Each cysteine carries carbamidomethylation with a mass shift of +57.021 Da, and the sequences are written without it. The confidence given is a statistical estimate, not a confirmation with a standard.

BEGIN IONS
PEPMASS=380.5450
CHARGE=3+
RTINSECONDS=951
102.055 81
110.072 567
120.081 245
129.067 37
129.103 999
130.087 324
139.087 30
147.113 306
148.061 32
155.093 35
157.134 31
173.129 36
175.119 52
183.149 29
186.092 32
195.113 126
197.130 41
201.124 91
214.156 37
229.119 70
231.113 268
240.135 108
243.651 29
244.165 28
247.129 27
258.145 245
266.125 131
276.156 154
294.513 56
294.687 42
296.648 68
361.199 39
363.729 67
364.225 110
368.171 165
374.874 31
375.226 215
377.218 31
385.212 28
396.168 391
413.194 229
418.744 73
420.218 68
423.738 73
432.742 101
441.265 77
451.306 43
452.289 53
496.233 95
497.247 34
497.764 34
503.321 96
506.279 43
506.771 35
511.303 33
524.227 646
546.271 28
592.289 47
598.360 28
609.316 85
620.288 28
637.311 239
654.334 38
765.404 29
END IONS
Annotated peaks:
| m/z | ion |
|---|---|
| 147.11 | y1 +K |
| 276.16 | y2 +E |
| 375.23 | y3 +V |
| 503.32 | y4 +K |
| 441.27 | y7++ +HQI |
| 294.51 | y7+++ |
| 396.17 | b3 +(pyro)-QFH |
| 524.23 | b4 +Q |
| 637.31 | b5 +I |
| 765.40 | b6 +K |
| 432.74 | b7++ +V |
| 129.10 | y1-H2O |
| 130.09 | y1-NH3 |
| 258.15 | y2-H2O |
| 243.65 | y4-NH3++ |
| 363.73 | y6-H2O++ |
| 364.23 | y6-NH3++ |
| 620.29 | b5-NH3 |
| 423.74 | b7-H2O++ |
| 231.11 | a2 |
| 368.17 | a3 |
| 496.23 | a4 |
| 609.32 | a5 |
| 374.87 | precursor-NH3+++ |
| 201.12 | internal VE-CO |
| 229.12 | internal VE |
| 266.13 | internal HQ |
| 413.19 | internal FHQ |
| 102.06 | immonium E |
| 110.07 | immonium H |
| 120.08 | immonium F |
Leading candidate: (pyro)-QFHQIKVEK (99%)
PTMs: cyclisation to pyroglutamate on the N-terminus
Error: -0.3 ppm
Cleavages seen: 7 of 8
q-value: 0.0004
Protein: Calcium-binding tyrosine phosphorylation-regulated protein (CABYR, O75952)
Protein positions: 61-69
Precursor neutral mass: 1138.613 Da
Order not fixed by the main ion series: Q1-F2

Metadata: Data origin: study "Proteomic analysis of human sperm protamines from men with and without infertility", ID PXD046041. Sample species: Homo sapiens. Conditions of this sample: material: sperm; extract: acid-extracted protamines, gel bands of protamine 1 and 2. Enzyme: trypsin. Instrument of acquisition: Orbitrap Fusion Lumos.